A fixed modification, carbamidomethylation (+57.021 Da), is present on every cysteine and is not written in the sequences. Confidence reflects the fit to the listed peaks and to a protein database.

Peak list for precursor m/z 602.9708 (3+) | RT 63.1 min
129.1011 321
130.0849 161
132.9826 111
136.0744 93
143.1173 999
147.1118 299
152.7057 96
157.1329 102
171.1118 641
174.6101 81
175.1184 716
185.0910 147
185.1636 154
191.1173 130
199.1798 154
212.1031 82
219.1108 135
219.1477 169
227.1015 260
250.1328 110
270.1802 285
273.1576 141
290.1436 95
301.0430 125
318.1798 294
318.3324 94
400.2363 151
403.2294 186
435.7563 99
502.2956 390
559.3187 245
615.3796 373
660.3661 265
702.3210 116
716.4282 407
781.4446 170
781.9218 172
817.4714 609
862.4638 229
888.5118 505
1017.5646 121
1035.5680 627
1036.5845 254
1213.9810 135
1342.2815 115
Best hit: LGVMFGNPETTTGGNALK
Estimated confidence: high
Intensity explained: 35% | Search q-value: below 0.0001
Annotated peaks: 129.1011 y1-H2O, 130.0849 y1-NH3, 143.1173 a2, 147.1118 y1, 171.1118 b2, 270.1802 b3, 502.2956 y5, 559.3187 y6, 660.3661 y7, 702.3210 b7-NH3, 862.4638 y9
Probably mixed in: AVFATTLVIDR, 2+, precursor 603.35. Ions: 175.1184 y1, 290.1436 y2, 318.1798 b3, 403.2294 y3, 615.3796 y5, 716.4282 y6, 817.4714 y7, 888.5118 y8

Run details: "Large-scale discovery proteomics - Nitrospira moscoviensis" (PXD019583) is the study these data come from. This sample is of Nitrospira moscoviensis origin. Experimental condition: run type: fraction series; strain: M-1; genome: NZ_CP011801.1; material: cells; medium: NOB mineral salts medium with nitrite; setting: membrane bioreactor, steady state; extract: soluble protein fraction, high pH reversed-phase fractionated; fraction: high pH fraction 8. Proteins were proteolysed with trypsin. Acquisition was done on Q Exactive.